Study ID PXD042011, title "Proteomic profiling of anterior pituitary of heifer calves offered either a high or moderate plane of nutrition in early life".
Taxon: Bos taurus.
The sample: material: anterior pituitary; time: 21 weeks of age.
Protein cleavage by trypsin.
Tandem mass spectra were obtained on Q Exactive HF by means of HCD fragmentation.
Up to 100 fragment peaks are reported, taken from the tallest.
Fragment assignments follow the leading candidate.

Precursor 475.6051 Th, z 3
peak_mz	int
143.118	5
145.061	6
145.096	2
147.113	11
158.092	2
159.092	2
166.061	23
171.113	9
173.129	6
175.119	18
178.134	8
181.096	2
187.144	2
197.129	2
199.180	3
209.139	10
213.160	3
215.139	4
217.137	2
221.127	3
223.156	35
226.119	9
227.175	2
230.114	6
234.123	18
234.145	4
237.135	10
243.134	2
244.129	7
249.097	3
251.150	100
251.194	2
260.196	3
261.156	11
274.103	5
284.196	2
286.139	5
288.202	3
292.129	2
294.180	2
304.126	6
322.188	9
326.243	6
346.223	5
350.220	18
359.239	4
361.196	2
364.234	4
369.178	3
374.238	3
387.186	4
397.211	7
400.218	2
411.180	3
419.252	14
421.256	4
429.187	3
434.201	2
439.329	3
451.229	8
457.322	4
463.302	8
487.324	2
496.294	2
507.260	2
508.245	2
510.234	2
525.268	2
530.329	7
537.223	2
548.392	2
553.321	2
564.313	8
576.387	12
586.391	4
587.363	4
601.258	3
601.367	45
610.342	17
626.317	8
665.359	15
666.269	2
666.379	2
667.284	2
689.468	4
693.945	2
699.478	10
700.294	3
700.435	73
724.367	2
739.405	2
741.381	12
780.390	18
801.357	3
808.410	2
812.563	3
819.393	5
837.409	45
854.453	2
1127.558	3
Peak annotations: {"b2": 251.150, "a2": 223.156, "y1": 175.119, "b3": 350.220, "y2": 322.188, "y4": 564.313, "b4": 421.256, "y1-NH3": 158.092, "internal-LVA": 284.196}
Candidate: HLVAQLAQEIFR
ID confidence: 70%
Could also be: LHVAQLAQEIFR (10%); other (20%)
These differ by one swap of neighbours.
Probably mixed in: SGVYQHVSGEIMGGHAIR, charge 4, m/z 475.24; its peaks: b2 145.061, b3 244.129, y2 288.202, y3 359.239, y5 553.321, y6 610.342, y7 741.381, y11 1127.558